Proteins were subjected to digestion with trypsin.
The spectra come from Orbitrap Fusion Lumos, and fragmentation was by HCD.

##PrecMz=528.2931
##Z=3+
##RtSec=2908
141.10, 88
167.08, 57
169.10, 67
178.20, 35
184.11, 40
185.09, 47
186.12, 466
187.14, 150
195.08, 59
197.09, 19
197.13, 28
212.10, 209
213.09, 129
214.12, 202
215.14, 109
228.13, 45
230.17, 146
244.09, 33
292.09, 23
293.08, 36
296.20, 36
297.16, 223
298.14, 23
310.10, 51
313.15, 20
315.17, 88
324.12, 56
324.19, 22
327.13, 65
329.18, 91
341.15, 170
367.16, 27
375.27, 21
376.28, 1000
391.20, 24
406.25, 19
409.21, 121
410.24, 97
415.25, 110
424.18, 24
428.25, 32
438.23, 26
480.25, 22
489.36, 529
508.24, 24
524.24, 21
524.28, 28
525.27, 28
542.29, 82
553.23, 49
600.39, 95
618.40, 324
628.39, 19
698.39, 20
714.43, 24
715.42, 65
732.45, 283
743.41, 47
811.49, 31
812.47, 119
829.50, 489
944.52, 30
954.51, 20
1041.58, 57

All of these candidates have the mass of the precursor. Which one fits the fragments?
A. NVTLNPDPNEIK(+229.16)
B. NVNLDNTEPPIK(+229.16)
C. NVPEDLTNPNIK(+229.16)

Answer: A
A count of matched b and y ions gives 12 for A, 3 for B and 3 for C.

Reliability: 99%
Assigned peaks: NP-CO internal = 184.11 | PD-CO internal = 185.09 | a2 = 186.12 | TL-CO internal = 187.14 | b2-NH3 = 197.09 | TL-H2O internal = 197.13 | NP internal = 212.10 | PD internal = 213.09 | b2 = 214.12 | TL internal = 215.14 | LN internal = 228.13 | intact tag = 230.17 | NE internal = 244.09 | b3-H2O = 297.16 | b3-NH3 = 298.14 | b3 = 315.17 | NPD internal = 327.13 | TLN internal = 329.18 | PNE internal = 341.15 | y1 = 376.28 | y5-H2O^2+ = 406.25 | b4-H2O = 410.24 | y5^2+ = 415.25 | NPDP internal = 424.18 | b4 = 428.25 | y2 = 489.36 | b5-H2O = 524.28 | b5-NH3 = 525.27 | b5 = 542.29 | PDPNE internal = 553.23 | y3-H2O = 600.39 | y3 = 618.40 | y4-H2O = 714.43 | y4-NH3 = 715.42 | y4 = 732.45 | y5-H2O = 811.49 | y5-NH3 = 812.47 | y5 = 829.50 | y6 = 944.52 | y7 = 1041.58